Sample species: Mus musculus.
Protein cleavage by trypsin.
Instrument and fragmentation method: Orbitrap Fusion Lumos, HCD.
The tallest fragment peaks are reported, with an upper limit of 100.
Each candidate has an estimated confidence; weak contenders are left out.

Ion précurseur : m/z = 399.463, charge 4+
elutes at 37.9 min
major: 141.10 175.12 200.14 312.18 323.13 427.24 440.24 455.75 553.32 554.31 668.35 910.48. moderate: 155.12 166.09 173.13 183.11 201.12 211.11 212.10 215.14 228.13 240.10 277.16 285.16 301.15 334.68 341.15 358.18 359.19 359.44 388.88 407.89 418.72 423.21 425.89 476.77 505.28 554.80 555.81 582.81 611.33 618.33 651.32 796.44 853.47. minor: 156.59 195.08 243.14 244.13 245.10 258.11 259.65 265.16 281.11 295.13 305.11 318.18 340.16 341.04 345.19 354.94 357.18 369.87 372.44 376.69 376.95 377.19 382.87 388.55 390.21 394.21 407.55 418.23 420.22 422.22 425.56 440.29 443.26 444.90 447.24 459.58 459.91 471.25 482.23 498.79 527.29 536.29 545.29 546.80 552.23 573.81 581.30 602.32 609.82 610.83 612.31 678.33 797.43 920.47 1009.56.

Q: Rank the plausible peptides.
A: {"NLEQTVK[+114.0429]DLQHR": "very strong, 99%"}

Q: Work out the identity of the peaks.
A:
156.59  y2 2+
173.13  int. TV-CO
175.12  y1
183.11  int. TV-H2O
200.14  a2
201.12  int. TV
211.11  b2-NH3
212.10  y3-NH3 2+
215.14  int. LE-CO
228.13  b2
240.10  int. EQ-H2O
243.14  int. LE
258.11  int. EQ
277.16  y4 2+
312.18  y2
334.68  y5 2+
357.18  b3
423.21  y3-NH3
440.24  y3
447.24  y6-NH3 2+
455.75  y6 2+
471.25  int. K[+114.0429]DL
505.28  y7 2+
536.29  y4-NH3
546.80  y8-H2O 2+
553.32  y4
555.81  y8 2+
610.83  y9-H2O 2+
611.33  y9-NH3 2+
651.32  y5-NH3
668.35  y5
910.48  y6
1009.56  y7

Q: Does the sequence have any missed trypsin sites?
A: There are none.

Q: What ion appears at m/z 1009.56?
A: Identity of m/z 1009.56: y7 - the last 7 residues (VKDLQHR), charge 1+.

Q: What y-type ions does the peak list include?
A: y1, y2, y3, y4, y5, y6, y7 and y8.

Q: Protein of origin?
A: Myosin-3 (Myh3, P13541), residues 1786 to 1797; the same sequence is also encoded elsewhere (other genes: 2).